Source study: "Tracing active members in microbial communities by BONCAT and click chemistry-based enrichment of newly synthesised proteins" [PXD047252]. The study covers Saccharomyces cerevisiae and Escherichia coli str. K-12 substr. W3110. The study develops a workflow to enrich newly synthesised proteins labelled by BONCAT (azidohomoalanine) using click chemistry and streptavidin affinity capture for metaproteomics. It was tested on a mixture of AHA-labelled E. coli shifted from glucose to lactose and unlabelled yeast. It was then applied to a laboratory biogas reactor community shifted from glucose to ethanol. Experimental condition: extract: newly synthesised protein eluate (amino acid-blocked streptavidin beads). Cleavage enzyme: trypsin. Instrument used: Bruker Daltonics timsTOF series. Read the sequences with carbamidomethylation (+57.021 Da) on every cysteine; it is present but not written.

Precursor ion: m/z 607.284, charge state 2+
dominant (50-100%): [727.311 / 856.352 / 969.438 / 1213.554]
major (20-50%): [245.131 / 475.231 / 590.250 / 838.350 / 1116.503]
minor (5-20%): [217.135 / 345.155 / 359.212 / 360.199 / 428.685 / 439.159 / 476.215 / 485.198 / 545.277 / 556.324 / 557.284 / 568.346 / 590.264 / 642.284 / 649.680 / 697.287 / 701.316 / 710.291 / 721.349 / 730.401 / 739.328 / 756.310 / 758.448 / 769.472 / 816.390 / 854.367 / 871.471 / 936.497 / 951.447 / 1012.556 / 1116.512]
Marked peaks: y3 = 360.199, y4 = 475.231, y5 = 590.250, y6 = 727.311, y7 = 856.352, y7 2+ = 428.685, y8 = 969.438, y9 = 1116.503, b2 = 245.131, b6 = 739.328, b7 = 854.367, y6-NH3 = 710.291, y7-H2O = 838.350, y8-H2O 2+ = 476.215, a2 = 217.135, precursor = 1213.554, HDDA internal = 439.159
Peptide matches:
1) PFLEHDDANR	secure
Modifications: none | Molecular formula: C52H76N16O18 | Theoretical neutral mass: 1212.5523 Da | Share of listed intensity explained: 79% | Source protein: DNA-directed RNA polymerase subunit beta (rpoB, P0A8V4) | Residues: 669-678 | Specificity: one end was not made by the enzyme